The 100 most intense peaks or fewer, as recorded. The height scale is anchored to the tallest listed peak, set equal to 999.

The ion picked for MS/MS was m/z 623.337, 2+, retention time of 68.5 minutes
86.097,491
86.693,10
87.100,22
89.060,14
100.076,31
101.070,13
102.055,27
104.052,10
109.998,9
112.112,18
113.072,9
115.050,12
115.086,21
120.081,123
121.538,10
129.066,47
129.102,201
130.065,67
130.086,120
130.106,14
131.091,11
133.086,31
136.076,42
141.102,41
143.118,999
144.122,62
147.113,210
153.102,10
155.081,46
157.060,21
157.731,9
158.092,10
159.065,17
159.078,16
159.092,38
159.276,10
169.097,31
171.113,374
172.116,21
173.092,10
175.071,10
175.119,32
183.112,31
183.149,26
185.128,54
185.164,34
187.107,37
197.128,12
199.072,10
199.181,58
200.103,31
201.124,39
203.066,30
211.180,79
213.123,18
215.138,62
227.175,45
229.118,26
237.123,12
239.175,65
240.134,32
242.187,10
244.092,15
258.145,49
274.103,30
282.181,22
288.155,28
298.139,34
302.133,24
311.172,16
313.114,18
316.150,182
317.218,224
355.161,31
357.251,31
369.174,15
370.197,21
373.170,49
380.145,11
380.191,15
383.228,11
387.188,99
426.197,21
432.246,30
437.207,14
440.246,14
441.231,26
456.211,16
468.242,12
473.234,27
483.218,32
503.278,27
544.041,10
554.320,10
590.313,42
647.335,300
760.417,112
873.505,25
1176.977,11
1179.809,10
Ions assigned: 147.113 [y1]; 317.218 [y3]; 432.246 [y4]; 503.278 [y5]; 590.313 [y6]; 647.335 [y7]; 760.417 [y8]; 873.505 [y9]; 171.113 [b2]; 258.145 [b3]; 373.170 [b4]; 129.102 [y1-H2O]; 130.086 [y1-NH3]; 242.187 [y2-H2O]; 153.102 [b2-H2O]; 240.134 [b3-H2O]; 355.161 [b4-H2O]; 468.242 [b5-H2O]; 143.118 [a2]; 169.097 [internal VS-H2O]; 175.071 [internal SD-CO]; 187.107 [internal VS]; 199.181 [internal LL-CO]; 201.124 [internal DL-CO]; 203.066 [internal SD]; 227.175 [internal LL]; 229.118 [internal DL]; 244.092 [internal ADG]; 274.103 [internal SAD]; 298.139 [internal SDL-H2O]; 302.133 [internal VSD]; 316.150 [internal SDL]; 86.097 [L/I immonium]; 87.100 [L/I immonium isotope]; 130.106 [y1-H2O isotope]; 131.091 [y1-NH3 isotope]; 144.122 [a2 isotope]; 172.116 [b2 isotope]
Top candidate: AVSDLLGSADGLK (0.99)
Modifications: none
Intensity explained: 71%
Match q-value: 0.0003
Protein match: Phosphoribosylformylglycinamidine synthase subunit PurQ (purQ, A0A0B6ALG0)
Neutral mass: 1244.659 Da

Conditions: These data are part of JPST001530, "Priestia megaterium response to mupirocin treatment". The sample comes from Priestia megaterium NBRC 15308 = ATCC 14581. Digestion enzyme: trypsin. Instrument used: Q Exactive.